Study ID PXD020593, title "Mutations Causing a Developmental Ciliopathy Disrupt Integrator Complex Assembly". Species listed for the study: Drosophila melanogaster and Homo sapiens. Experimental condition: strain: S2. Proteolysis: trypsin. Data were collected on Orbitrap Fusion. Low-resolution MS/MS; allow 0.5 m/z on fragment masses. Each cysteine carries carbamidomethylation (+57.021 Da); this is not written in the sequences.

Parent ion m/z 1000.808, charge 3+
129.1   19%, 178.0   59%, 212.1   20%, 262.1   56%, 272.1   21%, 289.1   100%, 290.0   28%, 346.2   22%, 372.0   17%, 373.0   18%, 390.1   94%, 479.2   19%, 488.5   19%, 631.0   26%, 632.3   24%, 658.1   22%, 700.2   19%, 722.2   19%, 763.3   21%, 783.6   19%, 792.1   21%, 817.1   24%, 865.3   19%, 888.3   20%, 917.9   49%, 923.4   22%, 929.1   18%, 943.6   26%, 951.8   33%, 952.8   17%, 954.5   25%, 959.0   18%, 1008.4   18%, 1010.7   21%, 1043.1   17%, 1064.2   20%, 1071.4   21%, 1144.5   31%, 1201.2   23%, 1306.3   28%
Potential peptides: {"CQTPNINASSKEEAAGAQQQQQQQLDK": 0.90}
Protein match: La-related protein Larp4B (Larp4B, Q9I7T7); Protein positions: 1244-1270; Taxon: Drosophila melanogaster; Neutral mass: 2999.402 Da; Stretches of unproven order: C1-Q2, P4-I6, N7-S9, S10-L25, D26-K27
Ion assignments: {"y1-H2O+": 129.1, "y2+": 262.1, "b2-NH3+": 272.1, "b2+": 289.1, "b3-H2O+": 372.0, "b3-NH3+": 373.0, "b3+": 390.1, "b17++ or y24-H2O+++": 865.3, "y18++": 1008.4, "y21++": 1144.5, "y24++": 1306.3}